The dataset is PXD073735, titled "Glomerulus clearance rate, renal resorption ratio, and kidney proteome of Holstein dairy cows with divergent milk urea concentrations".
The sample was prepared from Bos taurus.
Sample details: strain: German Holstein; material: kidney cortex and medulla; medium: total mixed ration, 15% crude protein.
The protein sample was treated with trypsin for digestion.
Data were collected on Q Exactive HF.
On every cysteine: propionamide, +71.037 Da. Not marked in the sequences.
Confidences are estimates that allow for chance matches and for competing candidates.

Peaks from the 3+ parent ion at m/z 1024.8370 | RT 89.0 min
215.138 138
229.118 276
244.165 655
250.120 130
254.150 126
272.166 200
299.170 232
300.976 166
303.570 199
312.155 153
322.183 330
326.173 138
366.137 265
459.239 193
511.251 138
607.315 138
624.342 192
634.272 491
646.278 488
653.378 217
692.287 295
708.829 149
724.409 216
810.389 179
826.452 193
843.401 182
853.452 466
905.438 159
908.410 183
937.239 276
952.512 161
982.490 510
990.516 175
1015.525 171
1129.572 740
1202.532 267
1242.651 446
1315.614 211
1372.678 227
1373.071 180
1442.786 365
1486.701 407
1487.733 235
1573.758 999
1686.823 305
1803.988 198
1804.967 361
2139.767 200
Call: LDNYDAPDIANIAISN[Deamidated]ELFEEAFAIFR (favoured)
Precursor neutral mass: 3071.489 Da
Ion assignments: 1573.758 y13 | 1129.572 y9 | 982.490 y8 | 853.452 y7 | 1242.651 y10 | 1486.701 y12 | 322.183 y2 | 1686.823 y14 | 692.287 b6 | 229.118 b2 | 1202.532 b11 | 299.170 int IAN | 653.378 y5 | 724.409 y6 | 1315.614 b12 | 326.173 int PDI | 511.251 int PDIAN